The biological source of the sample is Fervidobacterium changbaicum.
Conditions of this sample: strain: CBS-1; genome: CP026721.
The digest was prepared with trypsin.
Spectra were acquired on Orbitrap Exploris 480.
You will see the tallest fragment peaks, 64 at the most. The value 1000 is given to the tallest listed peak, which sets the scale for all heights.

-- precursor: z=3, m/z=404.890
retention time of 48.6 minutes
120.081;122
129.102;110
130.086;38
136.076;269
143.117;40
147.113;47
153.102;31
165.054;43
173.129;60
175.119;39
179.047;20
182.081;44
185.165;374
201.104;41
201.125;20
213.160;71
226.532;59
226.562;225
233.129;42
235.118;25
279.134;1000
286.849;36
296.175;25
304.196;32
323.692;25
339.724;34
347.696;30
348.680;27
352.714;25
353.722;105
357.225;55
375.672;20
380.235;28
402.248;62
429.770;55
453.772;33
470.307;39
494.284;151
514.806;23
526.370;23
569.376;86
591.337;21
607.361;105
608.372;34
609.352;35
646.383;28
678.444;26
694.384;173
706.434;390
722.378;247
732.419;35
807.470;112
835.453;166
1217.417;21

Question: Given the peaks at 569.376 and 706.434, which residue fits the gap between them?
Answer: For a gap of 137.058, the match is histidine (H), with residue mass 137.059.

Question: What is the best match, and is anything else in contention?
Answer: {"VISIRHPMPY": "99%"}

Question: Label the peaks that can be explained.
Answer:
- 136.076: Y immonium
- 173.129: internal IS-CO
- 182.081: y1
- 185.165: a2
- 201.125: internal IS
- 213.160: b2
- 235.118: internal HP
- 279.134: y2
- 353.722: b6++
- 357.225: internal SIR
- 402.248: b7++
- 470.307: internal ISIR
- 494.284: internal SIRH
- 569.376: b5
- 678.444: a6
- 706.434: b6

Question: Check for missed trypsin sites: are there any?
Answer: The number of missed sites is 1: after R5.